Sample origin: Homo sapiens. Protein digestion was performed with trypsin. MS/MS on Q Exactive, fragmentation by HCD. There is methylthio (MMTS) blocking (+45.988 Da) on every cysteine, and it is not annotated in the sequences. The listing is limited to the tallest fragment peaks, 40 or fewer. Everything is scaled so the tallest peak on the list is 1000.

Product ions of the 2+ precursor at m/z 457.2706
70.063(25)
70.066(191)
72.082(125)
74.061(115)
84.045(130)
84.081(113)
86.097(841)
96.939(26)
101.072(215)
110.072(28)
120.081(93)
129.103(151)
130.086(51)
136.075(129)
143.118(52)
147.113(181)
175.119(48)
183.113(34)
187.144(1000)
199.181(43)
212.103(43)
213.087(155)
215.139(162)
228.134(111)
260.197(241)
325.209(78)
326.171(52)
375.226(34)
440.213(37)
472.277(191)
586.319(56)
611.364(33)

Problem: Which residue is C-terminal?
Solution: Lysine (K)

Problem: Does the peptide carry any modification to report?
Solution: None.

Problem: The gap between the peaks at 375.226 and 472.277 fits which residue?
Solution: That is a gap of 97.051, so it matches proline (P) (residue mass 97.053).

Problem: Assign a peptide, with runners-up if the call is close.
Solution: {"TLINPDIK": 0.99}

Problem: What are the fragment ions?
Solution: imm(P) (70.066), a1 (74.061), imm(K-NH3) (84.081), imm(L/I) (86.097), y1-H2O (129.103), y1-NH3 (130.086), y1 (147.113), a2 (187.144), NP internal (212.103), PD internal (213.087), b2 (215.139), IN internal (228.134), y2 (260.197), PDI internal (326.171), y3 (375.226), INPD internal (440.213), y4 (472.277), y5 (586.319)

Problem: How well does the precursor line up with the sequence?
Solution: A theoretical m/z of 457.2713 puts the error at -1.5 ppm.